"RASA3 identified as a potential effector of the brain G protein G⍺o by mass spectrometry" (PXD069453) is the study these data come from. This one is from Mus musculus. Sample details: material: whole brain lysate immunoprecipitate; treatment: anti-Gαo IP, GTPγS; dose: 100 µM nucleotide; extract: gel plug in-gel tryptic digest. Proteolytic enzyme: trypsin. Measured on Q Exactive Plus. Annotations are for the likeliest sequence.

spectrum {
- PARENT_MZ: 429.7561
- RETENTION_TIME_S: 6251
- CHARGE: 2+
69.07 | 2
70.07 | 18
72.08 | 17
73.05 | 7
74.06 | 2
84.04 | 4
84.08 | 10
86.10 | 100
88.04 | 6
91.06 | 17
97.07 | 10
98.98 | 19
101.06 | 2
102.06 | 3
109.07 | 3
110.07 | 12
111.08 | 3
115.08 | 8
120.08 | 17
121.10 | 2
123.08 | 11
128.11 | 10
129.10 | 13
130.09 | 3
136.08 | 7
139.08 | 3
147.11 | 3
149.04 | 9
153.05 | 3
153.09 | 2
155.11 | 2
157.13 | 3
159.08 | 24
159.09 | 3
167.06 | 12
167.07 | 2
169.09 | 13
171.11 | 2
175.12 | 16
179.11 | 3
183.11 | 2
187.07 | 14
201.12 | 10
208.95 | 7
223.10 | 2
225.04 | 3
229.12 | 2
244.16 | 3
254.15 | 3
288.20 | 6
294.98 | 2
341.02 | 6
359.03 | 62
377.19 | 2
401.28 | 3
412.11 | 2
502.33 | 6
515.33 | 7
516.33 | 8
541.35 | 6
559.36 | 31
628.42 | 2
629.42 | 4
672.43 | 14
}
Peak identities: {"74.06": "immonium T", "86.10": "immonium L/I", "88.04": "a1", "159.08": "a2", "175.12": "y1", "187.07": "b2", "288.20": "y2", "401.28": "y3", "502.33": "y4", "541.35": "y5-18", "559.36": "y5", "672.43": "y6"}
Hits:
1. DALGTLLR 99%
Modified residues: none
Molecular formula: C37H67N11O12
Error: +0.7 ppm
Intensity explained: 37%
Cleavages seen: 6 of 7
Protein: Vacuolar fusion protein MON1 homolog B (Mon1b, Q8BMQ8)
Position in protein: 265-272
Organism: Mus musculus
Observed mass: 857.498 Da